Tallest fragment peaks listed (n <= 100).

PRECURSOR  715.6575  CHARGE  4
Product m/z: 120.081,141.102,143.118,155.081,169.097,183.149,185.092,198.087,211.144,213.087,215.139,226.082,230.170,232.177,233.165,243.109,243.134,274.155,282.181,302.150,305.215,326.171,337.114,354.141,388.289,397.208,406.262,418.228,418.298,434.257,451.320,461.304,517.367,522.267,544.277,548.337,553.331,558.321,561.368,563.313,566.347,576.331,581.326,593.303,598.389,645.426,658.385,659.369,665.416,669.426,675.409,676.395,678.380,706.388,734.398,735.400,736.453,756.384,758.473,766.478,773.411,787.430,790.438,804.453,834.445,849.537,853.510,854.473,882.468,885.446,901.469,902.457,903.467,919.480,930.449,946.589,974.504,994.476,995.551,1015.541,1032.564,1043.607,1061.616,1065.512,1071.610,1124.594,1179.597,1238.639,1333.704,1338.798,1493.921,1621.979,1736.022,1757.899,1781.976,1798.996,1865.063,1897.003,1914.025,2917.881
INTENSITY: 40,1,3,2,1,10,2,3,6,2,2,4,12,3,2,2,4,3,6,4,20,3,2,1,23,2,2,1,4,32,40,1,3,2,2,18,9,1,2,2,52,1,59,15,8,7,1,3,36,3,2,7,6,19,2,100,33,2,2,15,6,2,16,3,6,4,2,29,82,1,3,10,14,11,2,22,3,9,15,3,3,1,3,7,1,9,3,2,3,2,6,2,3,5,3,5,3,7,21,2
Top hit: [TMTpro]-EFPGFLENQK[TMTpro]DPLAVDK[TMTpro]
How sure: 99%
Chemical formula: C113[13C]21H210N24[15N]6O37 | Precursor mass error: +0.3 ppm | Backbone bonds with an ion: 16 of 16 | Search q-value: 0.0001 | Source protein: Protein S100-A10 (S100a10, P08207) | Protein positions: 38-54 | Organism: Mus musculus | Neutral mass: 2858.601 Da | Residues the ladder does not order: none
Ions assigned: 120.081 imm(F), 155.081 int(PG), 183.149 int(PL-CO), 185.092 int(DP-CO), 211.144 int(PL), 213.087 int(DP), 215.139 int(LE-CO), 243.109 int(NQ), 243.134 int(LE), 282.181 int(PLA), 302.150 int(FPG), 305.215 cleaved tag, 326.171 int(DPL), 397.208 int(DPLA), 406.262 a1, 434.257 b1, 451.320 y1, 544.277 int(PGFLE), 548.337 y2-H2O, 553.331 a2, 561.368 int(QK[TMTpro]), 563.313 b2-H2O, 566.347 y2, 581.326 b2, 665.416 y3, 675.409 int(NQK[TMTpro]), 676.395 int(QK[TMTpro]D), 678.380 b3, 735.400 b4, 736.453 y4, 758.473 int(K[TMTpro]DPL), 790.438 int(NQK[TMTpro]D), 804.453 int(ENQK[TMTpro]), 849.537 y5, 854.473 a5, 882.468 b5, 946.589 y6, 995.551 b6, 1043.607 y7-H2O, 1061.616 y7, 1124.594 b7, 1238.639 b8, 1493.921 y8, 1621.979 y9, 1736.022 y10, 1781.976 b10-NH3, 1798.996 b10, 1865.063 y11, 1897.003 b11-NH3, 1914.025 b11

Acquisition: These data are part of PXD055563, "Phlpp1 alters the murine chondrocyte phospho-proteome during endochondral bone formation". Organism of origin: Mus musculus. The sample: material: chondrocytes; extract: total protein (unenriched); fraction: 07. Proteolysis: trypsin. Instrument of acquisition: Orbitrap Fusion Lumos.